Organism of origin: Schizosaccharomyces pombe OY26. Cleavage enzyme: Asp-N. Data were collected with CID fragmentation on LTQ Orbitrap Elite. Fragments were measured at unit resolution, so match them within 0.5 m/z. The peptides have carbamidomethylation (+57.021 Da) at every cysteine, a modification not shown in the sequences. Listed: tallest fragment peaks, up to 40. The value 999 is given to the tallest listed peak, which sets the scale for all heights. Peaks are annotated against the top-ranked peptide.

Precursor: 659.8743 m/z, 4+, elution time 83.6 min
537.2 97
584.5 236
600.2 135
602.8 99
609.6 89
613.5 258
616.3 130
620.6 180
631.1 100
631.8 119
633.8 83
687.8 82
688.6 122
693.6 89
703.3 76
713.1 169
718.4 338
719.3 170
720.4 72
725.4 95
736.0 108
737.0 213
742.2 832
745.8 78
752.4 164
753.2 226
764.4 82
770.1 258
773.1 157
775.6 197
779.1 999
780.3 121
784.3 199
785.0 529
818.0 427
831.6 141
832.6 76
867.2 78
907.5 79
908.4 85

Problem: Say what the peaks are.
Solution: 537.2 [y4], 907.5 [y7 +KEI], 867.2 [y15(2+)], 742.2 [y19(3+)], 631.8 [b11(2+)], 752.4 [b14(2+) or y13(2+)]

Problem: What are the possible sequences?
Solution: DAVQSFQKTKEAVALLKEIKAYR
Match probability: 0.99

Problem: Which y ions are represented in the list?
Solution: y4, y7, y15 and y19.

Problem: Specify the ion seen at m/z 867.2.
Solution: At m/z 867.2 the ion is y15(2+), which denotes the last 15 residues (TKEAVALLKEIKAYR), charge 2+.

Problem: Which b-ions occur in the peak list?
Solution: b11.